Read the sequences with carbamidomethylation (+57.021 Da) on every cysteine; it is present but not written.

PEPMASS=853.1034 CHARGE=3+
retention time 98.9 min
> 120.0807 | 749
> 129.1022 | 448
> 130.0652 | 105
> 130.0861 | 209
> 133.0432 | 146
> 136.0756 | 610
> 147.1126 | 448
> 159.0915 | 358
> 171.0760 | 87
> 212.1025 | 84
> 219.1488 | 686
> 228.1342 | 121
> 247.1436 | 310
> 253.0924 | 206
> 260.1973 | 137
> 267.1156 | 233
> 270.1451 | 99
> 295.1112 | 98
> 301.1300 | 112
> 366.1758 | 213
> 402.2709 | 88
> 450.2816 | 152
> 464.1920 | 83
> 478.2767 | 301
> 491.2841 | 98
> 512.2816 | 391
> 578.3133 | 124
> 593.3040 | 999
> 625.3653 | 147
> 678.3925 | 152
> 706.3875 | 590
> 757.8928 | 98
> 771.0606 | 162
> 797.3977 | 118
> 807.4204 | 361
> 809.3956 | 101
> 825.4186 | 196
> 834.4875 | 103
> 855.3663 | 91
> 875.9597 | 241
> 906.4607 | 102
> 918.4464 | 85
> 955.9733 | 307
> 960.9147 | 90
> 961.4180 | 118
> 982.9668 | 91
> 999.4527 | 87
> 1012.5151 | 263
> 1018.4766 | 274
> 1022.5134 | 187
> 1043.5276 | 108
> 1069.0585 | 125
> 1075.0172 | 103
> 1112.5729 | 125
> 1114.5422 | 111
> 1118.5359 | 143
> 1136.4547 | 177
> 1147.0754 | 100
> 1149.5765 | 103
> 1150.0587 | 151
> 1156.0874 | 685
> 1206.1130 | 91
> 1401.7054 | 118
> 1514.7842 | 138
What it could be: {"FVSSLLCHVLNENEEIRDAALK": "99%"}
Molecular formula: C111H181N31O36S | Calculated mass: 2556.3006 Da | Error: -4.8 ppm | Bonds covered: 11 of 21 | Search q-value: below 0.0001 | Precursor neutral mass: 2556.288 Da | Stretches of unproven order: F1-V2, H8-V9, N11-D18
What each peak is: imm(F) = 120.0807; y1-H2O = 129.1022; y1-NH3 = 130.0861; imm(C(cam)) = 133.0432; y1 = 147.1126; a2 = 219.1488; b2 = 247.1436; y2 = 260.1973; y4 = 402.2709; y13++ = 757.8928; y20+++ = 771.0606; y15++ = 875.9597; y16++ = 955.9733; y17++ = 1012.5151; b9 = 1043.5276; y18++ = 1069.0585; y19++ = 1112.5729; y20-H2O++ = 1147.0754; b20++ = 1149.5765; y20++ = 1156.0874; b21++ = 1206.1130; y12 = 1401.7054; y13 = 1514.7842

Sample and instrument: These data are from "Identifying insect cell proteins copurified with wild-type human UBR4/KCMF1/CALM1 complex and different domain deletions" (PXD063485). The analysed material came from Trichoplusia ni. Recorded for this sample: strain: High Five cells; material: purified recombinant human UBR4/KCMF1/CALM1 complex with copurified insect proteins; extract: HisTrap affinity and size-exclusion purification. Cleaved with trypsin. Acquisition details: instrument Orbitrap Exploris 480, fragmentation HCD.